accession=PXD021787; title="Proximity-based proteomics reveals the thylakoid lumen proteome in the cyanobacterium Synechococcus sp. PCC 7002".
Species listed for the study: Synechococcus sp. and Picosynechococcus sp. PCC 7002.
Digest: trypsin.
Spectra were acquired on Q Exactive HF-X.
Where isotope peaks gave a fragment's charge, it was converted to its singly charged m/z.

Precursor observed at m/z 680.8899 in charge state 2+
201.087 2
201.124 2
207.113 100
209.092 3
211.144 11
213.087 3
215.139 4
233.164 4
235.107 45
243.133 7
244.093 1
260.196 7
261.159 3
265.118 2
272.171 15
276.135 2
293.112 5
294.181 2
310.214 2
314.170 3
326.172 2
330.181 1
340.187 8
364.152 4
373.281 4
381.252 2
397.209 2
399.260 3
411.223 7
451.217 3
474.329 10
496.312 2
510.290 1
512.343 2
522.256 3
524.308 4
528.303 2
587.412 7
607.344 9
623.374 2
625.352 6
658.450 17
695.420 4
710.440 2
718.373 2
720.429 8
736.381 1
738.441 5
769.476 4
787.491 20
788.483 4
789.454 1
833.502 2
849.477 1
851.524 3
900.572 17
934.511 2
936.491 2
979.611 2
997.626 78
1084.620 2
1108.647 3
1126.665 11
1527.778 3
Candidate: AYEPLEALTLLK 99%
Mods: none
Theoretical neutral mass: 1359.7650 Da
Mass error: +0.2 ppm
Residues the ladder does not order: A1-Y2, L11-K12
Assignments:
207.113  a2
997.626  y9
235.107  b2
787.491  y7
900.572  y8
658.450  y6
211.144  internal PL
1126.665  y10
474.329  y4
340.187  internal EPL
587.412  y5
411.223  internal PLEA
260.196  y2
243.133  internal LE
625.352  internal PLEALT
293.112  internal YE
524.308  internal PLEAL
373.281  y3
364.152  b3
769.476  y7-18
215.139  internal LT
1108.647  y10-18
399.260  internal ALTL
314.170  internal LEA
979.611  y9-18
265.118  internal YE-28
201.087  internal EA